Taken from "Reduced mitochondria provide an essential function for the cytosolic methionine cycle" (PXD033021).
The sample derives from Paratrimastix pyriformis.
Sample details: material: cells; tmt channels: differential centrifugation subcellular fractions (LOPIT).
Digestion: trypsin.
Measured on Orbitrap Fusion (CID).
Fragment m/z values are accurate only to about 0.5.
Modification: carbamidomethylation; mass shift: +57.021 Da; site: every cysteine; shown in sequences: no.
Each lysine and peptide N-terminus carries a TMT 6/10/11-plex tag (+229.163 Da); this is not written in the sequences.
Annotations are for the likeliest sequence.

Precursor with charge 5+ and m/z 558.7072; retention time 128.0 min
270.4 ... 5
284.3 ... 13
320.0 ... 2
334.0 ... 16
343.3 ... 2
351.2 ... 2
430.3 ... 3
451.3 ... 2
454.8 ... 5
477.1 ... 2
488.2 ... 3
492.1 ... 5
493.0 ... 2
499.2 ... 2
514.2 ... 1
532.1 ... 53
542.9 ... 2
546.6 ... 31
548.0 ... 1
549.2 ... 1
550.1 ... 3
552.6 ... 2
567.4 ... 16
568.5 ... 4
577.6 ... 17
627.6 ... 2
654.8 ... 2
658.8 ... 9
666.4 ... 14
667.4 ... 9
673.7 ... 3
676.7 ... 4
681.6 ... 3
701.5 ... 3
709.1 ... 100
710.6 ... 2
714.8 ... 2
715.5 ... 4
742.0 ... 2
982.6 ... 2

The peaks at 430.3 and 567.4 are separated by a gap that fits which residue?
Peak-to-peak difference 137.1; matches histidine (H), residue mass 137.1.

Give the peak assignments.
  451.3 y3 +FER
  701.5 y5 +HI
  658.8 y11 2+
  546.6 y14 3+ +AHI
  676.7 y17 3+ +FQD
  709.1 y18 3+ +P
  343.3 b1 +L
  430.3 b2 +S
  567.4 b3 +H
  284.3 b3 2+
  666.4 b4 +V
  334.0 b4 2+
  577.6 b8 2+
  681.6 b10 2+ +AH
  568.5 b3 isotope

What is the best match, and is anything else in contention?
{"LSHVPFQDAHIGYLPLAHIFER": "high, 99%"}

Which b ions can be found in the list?
b1, b2, b3, b4, b8 and b10.

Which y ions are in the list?
y3, y5, y11, y14, y17 and y18.